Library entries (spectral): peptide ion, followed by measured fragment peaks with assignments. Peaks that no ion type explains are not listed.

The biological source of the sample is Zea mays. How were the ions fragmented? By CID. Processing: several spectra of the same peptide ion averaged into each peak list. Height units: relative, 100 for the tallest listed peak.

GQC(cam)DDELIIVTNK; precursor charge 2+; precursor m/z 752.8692
261.152	9	y2
346.113	17	b3
362.198	55	y3
444.109	8	b4-17
461.264	84	y4
520.126	18	internal C(cam)DDE
559.137	10	b5-17
574.346	100	y5
576.164	14	b5
660.320	41	y11^2
687.196	15	b6-18
687.429	54	y6
705.203	11	b6
744.347	33	prec-17^2
800.274	16	b7-18
800.512	37	y7
801.265	18	b7-17
818.287	25	b7
913.358	9	b8-18
929.557	19	y8
931.368	33	b8
1044.454	16	b9
1044.582	26	y9
1159.604	30	y10
1319.630	30	y11
Estimated confidence: very strong, 99%

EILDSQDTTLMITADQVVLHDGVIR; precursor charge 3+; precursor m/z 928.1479
243.129	50	b2
338.203	30	b3-18
356.211	32	b3
444.284	22	y4
453.227	45	b4-18
471.237	46	b4
540.257	38	b5-18
558.269	34	b5
559.311	21	y5
668.316	26	b6-18
686.325	28	b6
696.369	46	y6
711.879	47	y13^2
768.420	44	y14^2
783.339	13	b7-18
801.350	23	b7
809.451	44	y7
833.940	70	y15^2
884.388	17	b8-18
890.481	46	y16^2
908.518	38	y8
922.131	20	prec-18^3
922.466	48	prec-17^3
941.004	55	y17^2
991.528	64	y18^2
1007.584	18	y9
1049.039	100	y19^2
1113.068	66	y20^2
1156.584	75	y21^2
1205.590	22	y22-17^2
1214.098	86	y22^2
1270.639	45	y23^2
Estimated confidence: very strong, 99%

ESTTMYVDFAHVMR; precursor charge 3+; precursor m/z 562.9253
267.113	18	internal MY-28
295.105	8	internal MY
380.693	12	y6^2
405.225	23	y3
487.742	24	y8^2
532.196	8	b5-18
542.281	21	y4
569.276	50	y9^2
613.314	46	y5
634.793	36	y10^2
685.308	13	y11^2
760.384	39	y6
875.406	100	y7
974.477	49	y8
1137.535	25	y9
1268.572	11	y10
Estimated confidence: very strong, 99%

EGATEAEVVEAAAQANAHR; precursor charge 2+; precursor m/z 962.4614
429.190	30	internal EAEV
470.183	30	b5-18
497.253	44	y4
559.224	46	b6
568.287	35	y5
569.283	18	y11^2
670.255	78	b7-18
688.271	57	b7
696.340	33	y6
697.352	23	y6 isotope
759.331	17	a8
767.380	61	y7
769.333	19	b8-18
783.372	25	y15^2
783.887	19	y15^2 isotope
787.328	72	b8
824.903	19	y16-18^2
838.413	92	y8
886.403	39	b9
909.455	65	y9
953.439	39	prec-18^2
1015.432	26	b10
1038.493	100	y10
1086.487	14	b11
1137.565	79	y11
1157.535	12	b12
1158.520	13	b12 isotope
1236.633	42	y12
1365.668	17	y13
1366.665	20	y13 isotope
Estimated confidence: very strong, 99%

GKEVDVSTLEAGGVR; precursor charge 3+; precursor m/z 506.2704
331.211	8	y3
388.234	67	y4
459.273	80	y5
460.268	13	y5 isotope
529.261	12	b5
570.306	8	y6-18
588.320	100	y6
628.335	17	b6
697.356	4	b7-18
701.399	21	y7
798.409	18	b8-18
802.451	3	y8
816.414	33	b8
929.498	3	b9
Estimated confidence: very strong, 99%

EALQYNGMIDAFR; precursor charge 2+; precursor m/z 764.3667
201.086	20	b2
296.153	23	b3-18
314.166	25	b3
322.185	24	y2
393.217	20	y3
424.214	27	b4-18
442.226	47	b4
508.248	55	y4
509.243	32	y4 isotope
577.290	18	a5
599.262	35	y10-17^2
605.285	30	b5
621.328	27	y5
664.318	21	y11^2
664.828	15	y11^2 isotope
719.326	15	b6
752.365	29	y6
809.385	95	y7
906.402	13	y8-17
923.425	100	y8
1086.488	78	y9
1214.557	20	y10
1215.541	27	y10 isotope
Estimated confidence: very strong, 99%